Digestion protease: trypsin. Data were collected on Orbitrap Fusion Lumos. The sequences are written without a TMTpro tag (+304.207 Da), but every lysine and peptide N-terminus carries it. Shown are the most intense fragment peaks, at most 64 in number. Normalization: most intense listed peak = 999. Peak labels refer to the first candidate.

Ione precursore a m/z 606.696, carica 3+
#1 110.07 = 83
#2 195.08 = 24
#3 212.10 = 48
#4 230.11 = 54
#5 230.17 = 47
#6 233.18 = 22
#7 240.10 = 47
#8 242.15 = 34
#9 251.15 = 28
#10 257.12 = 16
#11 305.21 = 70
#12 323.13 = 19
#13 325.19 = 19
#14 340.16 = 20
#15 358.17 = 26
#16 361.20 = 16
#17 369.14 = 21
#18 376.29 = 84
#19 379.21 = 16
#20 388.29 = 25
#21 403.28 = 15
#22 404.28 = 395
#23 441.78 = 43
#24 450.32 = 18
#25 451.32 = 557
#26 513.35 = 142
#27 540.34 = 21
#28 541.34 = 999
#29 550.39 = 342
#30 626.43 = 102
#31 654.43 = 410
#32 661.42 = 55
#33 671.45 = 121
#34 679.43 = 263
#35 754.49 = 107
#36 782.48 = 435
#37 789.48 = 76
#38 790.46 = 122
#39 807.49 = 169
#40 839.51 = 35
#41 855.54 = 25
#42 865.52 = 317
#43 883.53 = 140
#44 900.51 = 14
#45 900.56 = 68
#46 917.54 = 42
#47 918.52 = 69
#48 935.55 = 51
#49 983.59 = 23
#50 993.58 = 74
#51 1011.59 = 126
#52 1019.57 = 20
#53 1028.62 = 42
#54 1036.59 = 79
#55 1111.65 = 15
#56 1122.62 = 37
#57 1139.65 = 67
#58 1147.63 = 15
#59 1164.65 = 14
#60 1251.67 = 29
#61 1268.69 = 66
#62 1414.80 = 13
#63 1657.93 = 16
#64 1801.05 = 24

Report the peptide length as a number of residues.
It contains 10 residues.

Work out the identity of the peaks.
* 451.32 = y1 +K
* 550.39 = y2 +V
* 679.43 = y3 +E
* 807.49 = y4 +Q
* 935.55 = y5 +Q
* 1036.59 = y6 +T
* 1164.65 = y7 +Q
* 1414.80 = y9 +HL
* 404.28 = b1 +V
* 541.34 = b2 +H
* 654.43 = b3 +L
* 782.48 = b4 +Q
* 883.53 = b5 +T
* 1011.59 = b6 +Q
* 1139.65 = b7 +Q
* 1268.69 = b8 +E
* 661.42 = y3-18
* 789.48 = y4-18
* 790.46 = y4-17
* 917.54 = y5-18
* 918.52 = y5-17
* 1019.57 = y6-17
* 1147.63 = y7-17
* 865.52 = b5-18
* 993.58 = b6-18
* 1122.62 = b7-17
* 1251.67 = b8-17
* 376.29 = a1
* 513.35 = a2
* 626.43 = a3
* 754.49 = a4
* 855.54 = a5
* 983.59 = a6
* 1111.65 = a7
* 212.10 = internal QT-18
* 230.11 = internal QT
* 242.15 = internal LQ
* 251.15 = internal HL
* 257.12 = internal QQ
* 340.16 = internal QTQ-18
* 358.17 = internal QTQ
* 379.21 = internal HLQ
* 110.07 = imm. H
* 305.21 = intact tag

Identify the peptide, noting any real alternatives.
VHLQTQQEVK
Match confidence: 99%